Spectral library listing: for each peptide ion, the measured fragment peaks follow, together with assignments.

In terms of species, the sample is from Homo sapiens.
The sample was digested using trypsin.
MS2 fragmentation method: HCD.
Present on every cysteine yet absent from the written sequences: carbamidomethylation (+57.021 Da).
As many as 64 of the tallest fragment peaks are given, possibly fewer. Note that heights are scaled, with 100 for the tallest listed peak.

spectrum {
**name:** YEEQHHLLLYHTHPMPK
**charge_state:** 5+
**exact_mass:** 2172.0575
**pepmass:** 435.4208
|mz|relative abundance|assignment|
|:-:|:-:|:-:|
|110.072|44|H immonium|
|119.050|12||
|120.081|11||
|127.087|13||
|129.103|24|y(1)-H2O+|
|130.087|10|y(1)-NH3+|
|136.076|100|Y immonium|
|147.045|8||
|147.113|19|y(1)+|
|153.103|6||
|175.091|9||
|175.120|8||
|185.093|13||
|199.181|6||
|200.140|5||
|201.106|7|int PM-CO|
|202.087|5||
|204.135|7||
|213.087|6||
|218.151|12||
|219.150|7||
|226.156|10|y(2)-H2O+|
|229.101|5|int PM|
|236.634|24|y(4)++|
|239.114|7|int HT|
|244.166|48|y(2)+|
|251.151|10|int HL|
|265.119|21|a(2)+|
|293.114|7|b(2)+|
|301.130|4|int YH|
|317.220|7||
|327.131|5||
|331.235|10||
|375.207|6|y(3)+|
|377.746|18||
|399.213|12||
|407.265|24||
|415.211|5|y(7)-H2O++|
|417.741|8||
|424.215|7|y(7)++|
|430.303|16||
|462.236|7||
|466.493|8||
|466.746|7||
|472.261|18|y(4)+|
|494.250|6||
|494.504|7||
|498.756|11||
|499.006|18||
|521.800|31||
|525.758|4|b(8)++|
|542.296|5||
|543.389|8||
|546.280|11||
|562.288|10|y(9)++|
|587.318|8||
|621.368|8||
|622.370|11||
|643.262|8||
|657.431|15||
|683.339|5||
|710.362|6|y(6)+|
|756.344|5||
|761.378|5||
}
Assignment confidence: 99%

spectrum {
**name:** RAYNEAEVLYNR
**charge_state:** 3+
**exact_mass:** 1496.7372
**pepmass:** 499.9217
|mz|relative abundance|assignment|
|:-:|:-:|:-:|
|112.088|3|R-NH3 immonium|
|120.081|12||
|129.103|3||
|130.050|5||
|136.076|21|Y immonium|
|147.113|3||
|157.109|2|y(1)-H2O+|
|158.093|4|y(1)-NH3+|
|173.093|3|int EA-CO|
|175.119|26|y(1)+|
|176.108|4||
|183.112|5||
|185.165|9|int VL-CO|
|199.072|2||
|199.181|6||
|201.087|10|int EA|
|201.124|11|int EV-CO|
|213.160|5|int VL|
|221.129|5||
|227.176|5||
|228.146|8|b(2)+|
|229.119|5|int EV|
|243.134|3||
|249.161|6|int LY-CO|
|255.109|4||
|269.169|2||
|272.136|15|y(2)-NH3+|
|277.155|3|int LY|
|278.114|5|int YN|
|289.162|17|y(2)+|
|363.214|3|a(3)+|
|368.158|2||
|382.254|2||
|391.209|16|b(3)+|
|408.236|3||
|417.184|3||
|418.173|4||
|435.199|11|y(3)-NH3+|
|452.226|96|y(3)+|
|477.259|3|a(4)+|
|488.226|2|b(4)-NH3+|
|505.253|48|b(4)+|
|548.285|5|y(4)-NH3+|
|565.311|96|y(4)+|
|589.274|3||
|604.344|3||
|606.301|23|a(5)+|
|617.269|6|b(5)-NH3+|
|634.295|100|b(5)+|
|656.337|4||
|664.379|60|y(5)+|
|675.381|7||
|677.338|10|a(6)+|
|688.304|3|b(6)-NH3+|
|705.333|39|b(6)+|
|774.449|9||
|775.412|11|y(6)-H2O+|
|793.422|48|y(6)+|
|806.381|20|a(7)+|
|817.352|5|b(7)-NH3+|
|834.376|88|b(7)+|
|864.459|8|y(7)+|
|905.452|7|a(8)+|
|933.445|18|b(8)+|
}
Assignment confidence: 99%